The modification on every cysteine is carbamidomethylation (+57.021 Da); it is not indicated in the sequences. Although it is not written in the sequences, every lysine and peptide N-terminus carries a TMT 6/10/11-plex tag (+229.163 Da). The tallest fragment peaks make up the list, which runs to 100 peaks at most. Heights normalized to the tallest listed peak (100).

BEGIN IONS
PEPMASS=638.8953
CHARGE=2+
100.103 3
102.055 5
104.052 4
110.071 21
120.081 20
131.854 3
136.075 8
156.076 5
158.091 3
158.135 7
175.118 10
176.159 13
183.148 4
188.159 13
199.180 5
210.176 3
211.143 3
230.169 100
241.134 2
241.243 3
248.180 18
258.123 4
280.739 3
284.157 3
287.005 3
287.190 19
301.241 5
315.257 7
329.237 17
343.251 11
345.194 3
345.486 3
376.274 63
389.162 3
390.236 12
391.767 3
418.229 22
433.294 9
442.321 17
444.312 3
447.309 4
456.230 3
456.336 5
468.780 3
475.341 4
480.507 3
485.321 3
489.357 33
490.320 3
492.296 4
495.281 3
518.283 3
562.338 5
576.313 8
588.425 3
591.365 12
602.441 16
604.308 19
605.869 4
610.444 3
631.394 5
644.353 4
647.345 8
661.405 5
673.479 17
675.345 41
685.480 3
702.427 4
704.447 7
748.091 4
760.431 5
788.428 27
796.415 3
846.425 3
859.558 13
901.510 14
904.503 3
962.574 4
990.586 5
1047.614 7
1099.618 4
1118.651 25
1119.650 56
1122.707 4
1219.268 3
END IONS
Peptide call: GMWAIIK
Assignment confidence: secure
Not ruled out: n/a
Modifications: only the fixed ones
Backbone bonds with an ion: 6 of 6
Source protein: Uncharacterized protein (NEMVEDRAFT_v1g241781, A7RZK2)
Measured neutral mass: 1275.776 Da
Annotated peaks: 230.17 tag ion; 376.27 y1; 675.35 b4; 489.36 y2; 788.43 b5; 418.23 b2; 604.31 b3; 287.19 b1; 673.48 y4; 602.44 y3; 901.51 b6; 859.56 y5; 390.24 a2; 576.31 a3; 647.35 a4; 760.43 a5; 104.05 imm. M; 389.16 internal MWA

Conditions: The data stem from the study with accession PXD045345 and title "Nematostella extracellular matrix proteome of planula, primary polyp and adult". Origin (species): Nematostella vectensis. Mesoglea decellularized with N-lauryl-sarcosinate and water washes; proteins solubilized in 1 M DTT at 90 °C, TCA precipitated, SP3 trypsin digestion, TMT10plex labelling pooled as TMT9plex, offline high pH RP fractionation, LC-MS/MS on Q Exactive. Digestion was done with trypsin. Tandem mass spectra were obtained on Q Exactive.